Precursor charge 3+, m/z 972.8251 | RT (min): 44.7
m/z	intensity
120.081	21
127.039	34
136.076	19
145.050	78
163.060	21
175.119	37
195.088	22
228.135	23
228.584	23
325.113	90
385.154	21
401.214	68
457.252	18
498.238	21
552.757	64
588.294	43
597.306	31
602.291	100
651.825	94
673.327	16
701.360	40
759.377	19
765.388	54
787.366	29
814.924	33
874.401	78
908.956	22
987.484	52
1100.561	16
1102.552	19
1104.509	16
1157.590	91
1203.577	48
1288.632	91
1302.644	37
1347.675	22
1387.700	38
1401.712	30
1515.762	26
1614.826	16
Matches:
1. HVDAHATLSDGVVVQVMGLLSNSGQPER | 99%
Modified residues: none
Formula: C123H202N38O42S
Error: -0.9 ppm
Cleavages seen: 14 of 27
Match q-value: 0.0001
Order not shown by the fragments: H1-G11, S23-Q25, P26-E27
Peak annotations:
  175.119 y1
  228.135 int VQ
  401.214 y3
  552.757 b11 2+
  602.291 b12 2+
  651.825 b13 2+
  673.327 y6
  701.360 b14 2+
  765.388 b15 2+
  787.366 y7
  814.924 b16 2+
  874.401 y8
  908.956 b18 2+
  987.484 y9
  1100.561 y10
  1104.509 b11
  1157.590 y11
  1203.577 b12
  1288.632 y12
  1302.644 b13
  1387.700 y13
  1401.712 b14
  1515.762 y14
  1614.826 y15

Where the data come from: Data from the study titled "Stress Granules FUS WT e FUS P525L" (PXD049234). The origin of the sample is Homo sapiens. Recorded for this sample: material: stress granule immunoprecipitate; genotype: FUS wild type; treatment: anti-GFP pull-down (GFP-G3BP1); stress: sodium arsenite 0.5 mM. The digestion used trypsin. MS2 spectra: HCD, acquired on Orbitrap Exploris 480.